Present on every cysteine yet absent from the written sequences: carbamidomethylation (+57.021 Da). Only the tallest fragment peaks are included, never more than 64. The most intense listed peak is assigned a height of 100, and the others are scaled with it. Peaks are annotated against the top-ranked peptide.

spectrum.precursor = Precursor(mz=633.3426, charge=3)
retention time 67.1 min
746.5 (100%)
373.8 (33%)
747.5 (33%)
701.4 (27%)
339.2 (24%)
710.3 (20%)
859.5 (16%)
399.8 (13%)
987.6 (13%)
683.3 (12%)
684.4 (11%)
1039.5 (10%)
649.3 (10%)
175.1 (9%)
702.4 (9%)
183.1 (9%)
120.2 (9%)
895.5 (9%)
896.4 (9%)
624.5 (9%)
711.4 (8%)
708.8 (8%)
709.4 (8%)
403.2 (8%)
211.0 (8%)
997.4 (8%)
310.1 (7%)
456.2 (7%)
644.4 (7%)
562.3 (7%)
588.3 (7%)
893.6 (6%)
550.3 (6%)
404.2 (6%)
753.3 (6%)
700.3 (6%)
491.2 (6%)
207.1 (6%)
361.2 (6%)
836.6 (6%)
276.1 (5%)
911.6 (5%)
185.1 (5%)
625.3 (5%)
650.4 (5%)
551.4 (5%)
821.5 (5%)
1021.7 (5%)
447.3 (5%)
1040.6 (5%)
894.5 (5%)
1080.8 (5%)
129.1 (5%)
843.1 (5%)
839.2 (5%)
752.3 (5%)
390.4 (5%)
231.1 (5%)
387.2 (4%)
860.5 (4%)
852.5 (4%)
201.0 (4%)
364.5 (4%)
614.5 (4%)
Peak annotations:
175.1 → y1
562.3 → y5
649.3 → y6
746.5 → y7
373.8 → y7 2+
859.5 → y8
987.6 → y9
491.2 → b4
588.3 → b5
701.4 → b6
399.8 → b7 2+
911.6 → b8
456.2 → b8 2+
1039.5 → b9
387.2 → b3-NH3
683.3 → b6-H2O
120.2 → F immonium
650.4 → y6 isotope
702.4 → b6 isotope
747.5 → y7 isotope
860.5 → y8 isotope
1040.6 → b9 isotope
Top hit: QFQSPLPIQIPSSQATR [99%]
PTMs: none; Chemical formula: C84H136N24O26; Intensity explained: 54%; Cleavages seen: 10 of 16; Protein: Leucine-rich repeat-containing protein 7 (LRRC7, Q96NW7); Organism: Homo sapiens; Precursor neutral mass: 1897.006 Da; Specificity: one end was not made by the enzyme; Order not fixed by the main ion series: Q1-S4, S13-T16

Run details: Origin (species): Homo sapiens. Proteins were cut into peptides with trypsin. MS/MS on Orbitrap Fusion, fragmentation by HCD. The fragment scans are low resolution (about ±0.5 m/z).